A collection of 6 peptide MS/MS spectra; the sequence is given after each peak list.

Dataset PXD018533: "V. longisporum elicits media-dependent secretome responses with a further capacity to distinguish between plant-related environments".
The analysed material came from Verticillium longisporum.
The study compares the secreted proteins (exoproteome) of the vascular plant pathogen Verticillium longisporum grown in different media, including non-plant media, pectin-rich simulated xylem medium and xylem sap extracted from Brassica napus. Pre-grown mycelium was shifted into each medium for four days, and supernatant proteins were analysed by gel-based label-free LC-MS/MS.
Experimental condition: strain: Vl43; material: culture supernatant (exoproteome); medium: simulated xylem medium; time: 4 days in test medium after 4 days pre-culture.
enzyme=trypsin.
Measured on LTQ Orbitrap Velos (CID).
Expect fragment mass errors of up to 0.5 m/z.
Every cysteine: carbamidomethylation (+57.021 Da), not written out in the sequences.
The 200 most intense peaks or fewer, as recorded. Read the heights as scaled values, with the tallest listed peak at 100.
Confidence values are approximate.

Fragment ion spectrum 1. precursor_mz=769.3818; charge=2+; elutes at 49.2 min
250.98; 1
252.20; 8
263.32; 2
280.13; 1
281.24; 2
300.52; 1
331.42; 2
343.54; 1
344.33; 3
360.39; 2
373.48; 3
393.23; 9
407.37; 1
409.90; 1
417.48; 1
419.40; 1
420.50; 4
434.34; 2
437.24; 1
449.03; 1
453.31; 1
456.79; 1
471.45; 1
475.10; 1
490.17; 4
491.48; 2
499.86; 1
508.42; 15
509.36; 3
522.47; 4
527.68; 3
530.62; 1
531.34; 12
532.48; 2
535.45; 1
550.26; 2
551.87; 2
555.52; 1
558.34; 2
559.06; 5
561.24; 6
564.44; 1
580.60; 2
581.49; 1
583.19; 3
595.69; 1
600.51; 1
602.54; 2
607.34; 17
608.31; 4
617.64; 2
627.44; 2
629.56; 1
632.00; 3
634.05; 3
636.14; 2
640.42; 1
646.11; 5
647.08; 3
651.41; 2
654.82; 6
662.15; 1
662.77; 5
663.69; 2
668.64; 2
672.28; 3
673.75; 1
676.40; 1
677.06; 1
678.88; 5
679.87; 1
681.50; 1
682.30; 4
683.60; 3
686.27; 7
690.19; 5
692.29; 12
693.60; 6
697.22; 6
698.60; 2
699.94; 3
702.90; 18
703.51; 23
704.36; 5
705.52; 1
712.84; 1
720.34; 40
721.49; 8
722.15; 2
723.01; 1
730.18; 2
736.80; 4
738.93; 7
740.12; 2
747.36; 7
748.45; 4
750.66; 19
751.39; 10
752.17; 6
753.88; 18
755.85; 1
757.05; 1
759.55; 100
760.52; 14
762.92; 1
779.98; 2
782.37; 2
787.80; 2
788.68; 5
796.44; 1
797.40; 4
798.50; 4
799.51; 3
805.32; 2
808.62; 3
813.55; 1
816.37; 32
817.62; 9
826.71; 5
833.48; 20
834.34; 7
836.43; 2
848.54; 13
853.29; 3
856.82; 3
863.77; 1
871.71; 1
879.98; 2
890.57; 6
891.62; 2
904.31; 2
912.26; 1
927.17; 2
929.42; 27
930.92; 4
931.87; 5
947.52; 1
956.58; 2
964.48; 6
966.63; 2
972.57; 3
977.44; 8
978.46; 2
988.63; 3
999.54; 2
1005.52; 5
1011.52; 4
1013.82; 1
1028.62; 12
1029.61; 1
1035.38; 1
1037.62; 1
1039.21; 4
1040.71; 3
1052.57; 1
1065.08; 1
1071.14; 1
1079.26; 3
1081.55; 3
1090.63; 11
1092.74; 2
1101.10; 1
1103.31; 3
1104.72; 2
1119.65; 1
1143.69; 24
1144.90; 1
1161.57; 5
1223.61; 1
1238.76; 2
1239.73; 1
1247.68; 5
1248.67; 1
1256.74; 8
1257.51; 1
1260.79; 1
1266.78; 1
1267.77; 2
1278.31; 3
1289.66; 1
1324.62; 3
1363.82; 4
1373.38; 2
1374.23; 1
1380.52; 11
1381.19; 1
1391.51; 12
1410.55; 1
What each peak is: 331.42 [y3] | 703.51 [y12-H2O^2] | 848.54 [y7] | 1090.63 [y9] | 1143.69 [y10-H2O] | 1161.57 [y10] | 1324.62 [y11] | 1391.51 [b13]
Plausible peptides:
  GGVYALEWTDDAIK - 90%
Monoisotopic mass: 1536.7460 Da
Matched intensity: 10%
Measured neutral mass: 1536.749 Da

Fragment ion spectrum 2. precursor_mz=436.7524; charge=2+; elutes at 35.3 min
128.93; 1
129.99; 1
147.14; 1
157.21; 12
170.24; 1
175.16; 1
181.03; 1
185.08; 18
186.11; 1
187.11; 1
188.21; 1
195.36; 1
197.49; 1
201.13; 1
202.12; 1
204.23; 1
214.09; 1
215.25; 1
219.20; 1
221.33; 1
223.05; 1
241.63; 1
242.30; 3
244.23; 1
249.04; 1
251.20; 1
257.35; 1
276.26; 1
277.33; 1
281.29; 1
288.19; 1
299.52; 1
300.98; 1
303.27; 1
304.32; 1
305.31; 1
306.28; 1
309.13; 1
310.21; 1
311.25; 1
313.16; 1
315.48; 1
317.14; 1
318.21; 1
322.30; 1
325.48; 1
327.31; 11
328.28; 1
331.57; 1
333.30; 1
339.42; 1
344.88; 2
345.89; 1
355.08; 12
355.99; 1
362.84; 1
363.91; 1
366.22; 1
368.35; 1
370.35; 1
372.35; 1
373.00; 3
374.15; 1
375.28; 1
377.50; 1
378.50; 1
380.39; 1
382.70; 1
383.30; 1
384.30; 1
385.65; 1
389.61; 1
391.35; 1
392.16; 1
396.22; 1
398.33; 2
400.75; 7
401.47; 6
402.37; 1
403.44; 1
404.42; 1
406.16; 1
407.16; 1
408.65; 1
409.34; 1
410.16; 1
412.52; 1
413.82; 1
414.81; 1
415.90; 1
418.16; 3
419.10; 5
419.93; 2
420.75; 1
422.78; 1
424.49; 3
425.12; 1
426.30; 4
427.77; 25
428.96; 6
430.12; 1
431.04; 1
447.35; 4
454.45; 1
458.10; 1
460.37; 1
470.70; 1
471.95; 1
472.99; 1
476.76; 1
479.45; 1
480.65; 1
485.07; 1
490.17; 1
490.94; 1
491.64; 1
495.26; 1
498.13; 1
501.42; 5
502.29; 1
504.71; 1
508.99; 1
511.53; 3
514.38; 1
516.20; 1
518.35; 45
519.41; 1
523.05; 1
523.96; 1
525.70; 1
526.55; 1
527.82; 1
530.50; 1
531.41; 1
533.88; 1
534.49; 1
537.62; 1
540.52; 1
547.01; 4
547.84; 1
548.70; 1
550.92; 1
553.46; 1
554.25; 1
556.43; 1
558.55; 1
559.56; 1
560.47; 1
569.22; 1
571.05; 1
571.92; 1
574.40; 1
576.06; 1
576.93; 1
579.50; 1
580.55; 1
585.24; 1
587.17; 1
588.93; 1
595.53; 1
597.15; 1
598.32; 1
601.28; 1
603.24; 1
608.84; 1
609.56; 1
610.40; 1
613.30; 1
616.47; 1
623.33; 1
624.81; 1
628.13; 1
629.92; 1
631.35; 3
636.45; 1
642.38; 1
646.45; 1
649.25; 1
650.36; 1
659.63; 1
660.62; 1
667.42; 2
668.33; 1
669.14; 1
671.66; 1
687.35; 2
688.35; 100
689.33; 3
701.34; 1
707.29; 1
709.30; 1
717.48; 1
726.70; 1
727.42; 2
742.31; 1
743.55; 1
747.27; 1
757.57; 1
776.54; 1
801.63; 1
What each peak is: 157.21 [a2] | 185.08 [b2] | 242.30 [b3] | 327.31 [a4] | 355.08 [b4] | 355.99 [b4 M+1] | 401.47 [y7^2] | 426.30 [b5] | 427.77 [p-H2O^2] | 447.35 [y3] | 501.42 [y4-NH3] | 502.29 [y4-NH3 M+1] | 518.35 [y4] | 519.41 [y4 M+1] | 631.35 [y5] | 688.35 [y6] | 689.33 [y6 M+1]
Plausible peptides:
  ALGIANWK - 99%
Monoisotopic mass: 871.4916 Da
Matched intensity: 69%
Measured neutral mass: 871.490 Da

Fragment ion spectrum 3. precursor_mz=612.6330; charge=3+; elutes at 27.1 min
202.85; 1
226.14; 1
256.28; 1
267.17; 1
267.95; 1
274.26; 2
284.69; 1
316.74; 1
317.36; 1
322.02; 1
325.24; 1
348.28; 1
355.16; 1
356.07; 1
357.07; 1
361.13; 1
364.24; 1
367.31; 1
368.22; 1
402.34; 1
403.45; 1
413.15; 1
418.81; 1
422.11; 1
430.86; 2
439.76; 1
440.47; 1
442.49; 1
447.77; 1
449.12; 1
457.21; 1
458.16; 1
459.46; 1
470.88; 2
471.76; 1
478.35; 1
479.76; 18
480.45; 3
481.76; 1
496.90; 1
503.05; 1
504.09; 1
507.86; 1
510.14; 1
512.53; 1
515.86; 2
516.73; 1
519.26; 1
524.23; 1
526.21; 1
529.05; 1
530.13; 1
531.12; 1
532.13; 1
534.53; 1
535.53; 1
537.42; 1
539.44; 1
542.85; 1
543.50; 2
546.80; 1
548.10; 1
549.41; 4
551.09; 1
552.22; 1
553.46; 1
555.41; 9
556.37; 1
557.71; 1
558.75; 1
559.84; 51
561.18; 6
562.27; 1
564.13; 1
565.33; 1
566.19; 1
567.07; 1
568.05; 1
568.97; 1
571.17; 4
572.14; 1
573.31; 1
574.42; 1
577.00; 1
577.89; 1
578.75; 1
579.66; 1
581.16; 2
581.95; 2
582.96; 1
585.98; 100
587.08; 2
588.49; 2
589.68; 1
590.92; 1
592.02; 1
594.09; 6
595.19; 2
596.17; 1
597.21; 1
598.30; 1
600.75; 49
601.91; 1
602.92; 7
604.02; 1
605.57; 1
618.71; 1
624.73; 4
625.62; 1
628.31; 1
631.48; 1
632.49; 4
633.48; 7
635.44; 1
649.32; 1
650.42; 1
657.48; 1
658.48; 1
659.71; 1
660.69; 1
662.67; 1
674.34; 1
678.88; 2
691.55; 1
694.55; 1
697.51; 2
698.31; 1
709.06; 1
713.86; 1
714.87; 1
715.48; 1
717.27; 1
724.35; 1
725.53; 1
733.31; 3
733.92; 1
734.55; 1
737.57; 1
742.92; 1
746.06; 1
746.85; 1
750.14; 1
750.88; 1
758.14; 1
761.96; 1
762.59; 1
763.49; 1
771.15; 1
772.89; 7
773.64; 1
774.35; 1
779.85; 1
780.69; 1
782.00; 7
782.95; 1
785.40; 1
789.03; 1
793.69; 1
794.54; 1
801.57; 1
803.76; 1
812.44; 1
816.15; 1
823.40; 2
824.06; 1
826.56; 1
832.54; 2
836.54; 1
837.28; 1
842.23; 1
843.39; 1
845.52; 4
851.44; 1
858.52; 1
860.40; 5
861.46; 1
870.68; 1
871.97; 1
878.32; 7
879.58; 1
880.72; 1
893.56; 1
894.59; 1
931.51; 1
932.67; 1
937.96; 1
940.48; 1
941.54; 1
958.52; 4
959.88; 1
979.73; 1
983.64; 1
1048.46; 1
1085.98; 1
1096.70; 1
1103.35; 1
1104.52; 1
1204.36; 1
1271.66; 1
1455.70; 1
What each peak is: 430.86 [b9-H2O^2] | 470.88 [y8-H2O^2] | 479.76 [y8^2] | 561.18 [y9^2] | 571.17 [b6] | 572.14 [b6 M+1] | 602.92 [b12^2] | 633.48 [y11^2] | 772.89 [y14-H2O^2] | 782.00 [y14^2] | 823.40 [y15-H2O^2] | 832.54 [y15^2] | 845.52 [b16^2] | 860.40 [b9-H2O] | 861.46 [b9-H2O M+1] | 878.32 [b9] | 958.52 [y8]
Plausible peptides:
  TATPAEGSYPQTPM(+15.99)QLK - 99%
Monoisotopic mass: 1834.8771 Da
Matched intensity: 21%
Measured neutral mass: 1834.877 Da

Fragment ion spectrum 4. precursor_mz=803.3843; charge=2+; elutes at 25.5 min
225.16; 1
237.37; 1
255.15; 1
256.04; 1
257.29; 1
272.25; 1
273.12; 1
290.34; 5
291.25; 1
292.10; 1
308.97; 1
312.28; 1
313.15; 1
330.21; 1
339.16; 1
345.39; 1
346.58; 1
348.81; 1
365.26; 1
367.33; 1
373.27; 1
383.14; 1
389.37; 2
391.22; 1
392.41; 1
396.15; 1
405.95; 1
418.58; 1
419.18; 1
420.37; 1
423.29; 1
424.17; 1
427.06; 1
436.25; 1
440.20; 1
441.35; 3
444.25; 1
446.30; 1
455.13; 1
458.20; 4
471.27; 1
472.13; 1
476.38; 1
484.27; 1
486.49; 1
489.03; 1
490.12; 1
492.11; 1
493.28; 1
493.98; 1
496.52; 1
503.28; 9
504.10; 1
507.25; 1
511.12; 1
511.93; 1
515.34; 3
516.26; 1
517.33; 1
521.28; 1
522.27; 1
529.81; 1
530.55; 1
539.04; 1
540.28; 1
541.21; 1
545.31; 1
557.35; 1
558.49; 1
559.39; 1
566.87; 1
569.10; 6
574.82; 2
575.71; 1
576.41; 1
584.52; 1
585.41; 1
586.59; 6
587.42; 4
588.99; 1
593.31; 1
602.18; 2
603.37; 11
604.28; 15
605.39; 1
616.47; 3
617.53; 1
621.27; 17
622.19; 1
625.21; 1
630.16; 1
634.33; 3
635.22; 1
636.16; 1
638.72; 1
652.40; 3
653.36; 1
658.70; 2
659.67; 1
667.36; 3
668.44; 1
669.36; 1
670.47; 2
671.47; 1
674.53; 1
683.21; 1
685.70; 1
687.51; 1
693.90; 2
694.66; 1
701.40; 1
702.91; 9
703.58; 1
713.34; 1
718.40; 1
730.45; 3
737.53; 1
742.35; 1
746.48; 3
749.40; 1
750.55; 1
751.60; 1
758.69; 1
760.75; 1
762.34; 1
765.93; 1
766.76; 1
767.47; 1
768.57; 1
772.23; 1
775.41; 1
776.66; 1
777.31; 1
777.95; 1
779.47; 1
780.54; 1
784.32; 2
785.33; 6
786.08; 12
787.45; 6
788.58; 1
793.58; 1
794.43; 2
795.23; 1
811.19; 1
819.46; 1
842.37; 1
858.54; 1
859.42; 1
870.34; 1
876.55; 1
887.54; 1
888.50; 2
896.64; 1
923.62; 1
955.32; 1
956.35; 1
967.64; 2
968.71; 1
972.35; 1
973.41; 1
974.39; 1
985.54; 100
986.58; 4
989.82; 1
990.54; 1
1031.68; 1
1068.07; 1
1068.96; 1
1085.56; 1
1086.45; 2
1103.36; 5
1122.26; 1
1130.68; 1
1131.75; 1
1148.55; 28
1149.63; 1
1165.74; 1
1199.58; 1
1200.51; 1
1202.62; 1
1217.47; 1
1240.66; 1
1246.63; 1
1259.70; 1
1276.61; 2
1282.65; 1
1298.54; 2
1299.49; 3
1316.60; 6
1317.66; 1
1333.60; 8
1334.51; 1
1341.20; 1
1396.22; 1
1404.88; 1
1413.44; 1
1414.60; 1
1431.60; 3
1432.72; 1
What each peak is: 290.34 [y2] | 389.37 [y3] | 458.20 [b5] | 503.28 [y4] | 504.10 [y4 M+1] | 603.37 [b6-H2O] | 604.28 [b6-NH3] | 605.39 [b6-NH3 M+1] | 616.47 [y5] | 617.53 [y5 M+1] | 621.27 [b6] | 622.19 [b6 M+1] | 667.36 [y12^2] | 693.90 [y13-H2O^2] | 702.91 [y13^2] | 730.45 [y6] | 746.48 [y14^2] | 787.45 [y7] | 788.58 [y7 M+1] | 967.64 [y9-H2O] | 968.71 [y9-H2O M+1] | 985.54 [y9] | 986.58 [y9 M+1] | 1148.55 [y10] | 1149.63 [y10 M+1] | 1276.61 [y11] | 1299.49 [b13-NH3] | 1333.60 [y12] | 1334.51 [y12 M+1] | 1431.60 [b14] | 1432.72 [b14 M+1]
Plausible peptides:
  NSAGQYPTGNINVDR - 99%
Monoisotopic mass: 1604.7543 Da
Matched intensity: 63%
From protein: Right handed beta helix domain-containing protein (HYQ45_001855, A0A8I3A164)
Measured neutral mass: 1604.754 Da

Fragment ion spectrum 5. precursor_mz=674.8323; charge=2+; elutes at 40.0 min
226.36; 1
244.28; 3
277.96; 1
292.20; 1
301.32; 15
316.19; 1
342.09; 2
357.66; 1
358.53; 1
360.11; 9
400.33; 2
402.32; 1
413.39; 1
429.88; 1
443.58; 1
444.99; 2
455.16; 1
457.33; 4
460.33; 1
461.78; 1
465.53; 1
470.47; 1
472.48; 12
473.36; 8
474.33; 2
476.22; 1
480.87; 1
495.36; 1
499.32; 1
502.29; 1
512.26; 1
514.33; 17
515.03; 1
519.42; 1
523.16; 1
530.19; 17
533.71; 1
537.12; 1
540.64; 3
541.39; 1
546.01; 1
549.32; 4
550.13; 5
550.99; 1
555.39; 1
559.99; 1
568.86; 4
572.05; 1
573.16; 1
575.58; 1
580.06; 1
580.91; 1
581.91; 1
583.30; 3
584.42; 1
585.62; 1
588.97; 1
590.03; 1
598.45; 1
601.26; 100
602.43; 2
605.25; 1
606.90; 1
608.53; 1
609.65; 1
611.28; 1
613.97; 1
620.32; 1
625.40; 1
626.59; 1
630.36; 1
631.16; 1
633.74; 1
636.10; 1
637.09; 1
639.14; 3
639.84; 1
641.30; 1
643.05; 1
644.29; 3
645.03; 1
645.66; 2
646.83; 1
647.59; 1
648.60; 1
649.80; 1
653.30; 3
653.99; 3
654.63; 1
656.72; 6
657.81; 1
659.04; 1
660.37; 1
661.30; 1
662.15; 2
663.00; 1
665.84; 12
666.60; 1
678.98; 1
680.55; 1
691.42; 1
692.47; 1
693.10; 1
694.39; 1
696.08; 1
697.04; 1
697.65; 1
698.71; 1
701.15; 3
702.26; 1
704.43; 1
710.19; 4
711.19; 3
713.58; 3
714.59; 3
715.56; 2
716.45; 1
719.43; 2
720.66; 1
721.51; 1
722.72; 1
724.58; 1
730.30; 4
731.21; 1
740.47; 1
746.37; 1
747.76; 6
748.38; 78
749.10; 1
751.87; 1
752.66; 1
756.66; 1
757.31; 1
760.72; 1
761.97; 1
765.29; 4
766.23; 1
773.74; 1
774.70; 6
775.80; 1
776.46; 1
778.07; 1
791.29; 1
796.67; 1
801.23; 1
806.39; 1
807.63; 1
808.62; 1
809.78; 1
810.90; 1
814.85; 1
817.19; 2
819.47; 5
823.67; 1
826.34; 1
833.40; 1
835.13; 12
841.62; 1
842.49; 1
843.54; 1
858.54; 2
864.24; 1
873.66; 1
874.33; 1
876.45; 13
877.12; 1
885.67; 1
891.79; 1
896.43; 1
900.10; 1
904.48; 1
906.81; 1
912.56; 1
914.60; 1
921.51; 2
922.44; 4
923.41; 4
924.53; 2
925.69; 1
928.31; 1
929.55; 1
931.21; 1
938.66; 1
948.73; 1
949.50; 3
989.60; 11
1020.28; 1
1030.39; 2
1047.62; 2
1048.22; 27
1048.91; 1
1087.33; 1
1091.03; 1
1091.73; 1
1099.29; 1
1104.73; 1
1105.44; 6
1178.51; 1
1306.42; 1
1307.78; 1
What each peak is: 244.28 [y2] | 301.32 [y3 or y7^2] | 342.09 [b3-H2O] | 360.11 [b3] | 457.33 [y5] | 514.33 [y6] | 530.19 [b5] | 568.86 [y12^2] | 601.26 [y7 or b6] | 665.84 [p-H2O^2] | 748.38 [y8] | 819.47 [y9] | 835.13 [b8] | 876.45 [y10] | 949.50 [b10] | 989.60 [y11] | 1048.22 [b11] | 1105.44 [b12]
Plausible peptides:
  (-17.03)-QTM(+15.99)LGAFSGGVGPK - 99%
Monoisotopic mass: 1347.6493 Da
Matched intensity: 63%
Measured neutral mass: 1347.650 Da

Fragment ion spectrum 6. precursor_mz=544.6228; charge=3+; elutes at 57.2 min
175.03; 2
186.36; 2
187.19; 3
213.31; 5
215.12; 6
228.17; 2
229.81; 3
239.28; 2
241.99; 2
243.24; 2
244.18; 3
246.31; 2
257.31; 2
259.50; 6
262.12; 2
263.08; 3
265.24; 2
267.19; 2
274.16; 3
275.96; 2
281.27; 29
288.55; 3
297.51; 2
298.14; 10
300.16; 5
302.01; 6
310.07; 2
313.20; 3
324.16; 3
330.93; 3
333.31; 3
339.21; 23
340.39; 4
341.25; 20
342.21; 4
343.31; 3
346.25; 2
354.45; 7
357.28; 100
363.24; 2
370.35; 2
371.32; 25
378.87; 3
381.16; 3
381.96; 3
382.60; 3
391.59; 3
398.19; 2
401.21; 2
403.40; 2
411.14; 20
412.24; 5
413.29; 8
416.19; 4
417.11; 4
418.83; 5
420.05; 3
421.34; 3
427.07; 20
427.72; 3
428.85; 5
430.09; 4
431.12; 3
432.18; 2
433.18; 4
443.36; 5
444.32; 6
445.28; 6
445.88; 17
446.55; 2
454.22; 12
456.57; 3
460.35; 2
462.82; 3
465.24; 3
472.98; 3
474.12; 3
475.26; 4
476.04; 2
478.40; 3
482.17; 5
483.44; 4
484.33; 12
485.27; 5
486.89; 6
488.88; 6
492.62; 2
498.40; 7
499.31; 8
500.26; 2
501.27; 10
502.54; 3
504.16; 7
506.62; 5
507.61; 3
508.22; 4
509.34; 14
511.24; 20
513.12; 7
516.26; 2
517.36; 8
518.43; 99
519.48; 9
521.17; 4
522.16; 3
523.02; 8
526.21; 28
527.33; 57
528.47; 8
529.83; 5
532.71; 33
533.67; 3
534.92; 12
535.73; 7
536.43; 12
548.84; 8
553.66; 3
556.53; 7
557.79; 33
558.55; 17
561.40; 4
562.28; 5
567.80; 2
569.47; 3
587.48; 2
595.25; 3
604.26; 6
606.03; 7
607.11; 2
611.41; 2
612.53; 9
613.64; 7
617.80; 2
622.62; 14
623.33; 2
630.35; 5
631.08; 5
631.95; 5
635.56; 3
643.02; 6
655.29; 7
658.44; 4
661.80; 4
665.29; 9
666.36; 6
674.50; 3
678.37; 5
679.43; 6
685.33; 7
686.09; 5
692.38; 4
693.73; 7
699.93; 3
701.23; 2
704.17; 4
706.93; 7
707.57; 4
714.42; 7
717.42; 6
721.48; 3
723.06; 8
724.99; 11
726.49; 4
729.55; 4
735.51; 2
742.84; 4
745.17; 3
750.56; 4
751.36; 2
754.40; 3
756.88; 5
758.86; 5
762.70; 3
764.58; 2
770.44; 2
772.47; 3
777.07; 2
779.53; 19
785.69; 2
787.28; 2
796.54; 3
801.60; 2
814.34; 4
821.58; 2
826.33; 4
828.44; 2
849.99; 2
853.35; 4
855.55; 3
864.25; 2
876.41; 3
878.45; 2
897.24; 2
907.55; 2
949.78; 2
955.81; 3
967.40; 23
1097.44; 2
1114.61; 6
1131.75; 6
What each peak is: 371.32 [y3] | 427.07 [b8^2] | 454.22 [y7^2] | 484.33 [b9^2] | 501.27 [y4-NH3] | 511.24 [b5] | 518.43 [y4] | 519.48 [y4 M+1] | 548.84 [b10-H2O^2] | 557.79 [b10^2] | 612.53 [b6] | 622.62 [b11-H2O^2] | 665.29 [y5] | 779.53 [y6] | 907.55 [y7] | 967.40 [b9] | 1114.61 [b10]
Plausible peptides:
  NPDAITIQNFFPVR - 99%
Monoisotopic mass: 1630.8467 Da
Matched intensity: 24%
Measured neutral mass: 1630.847 Da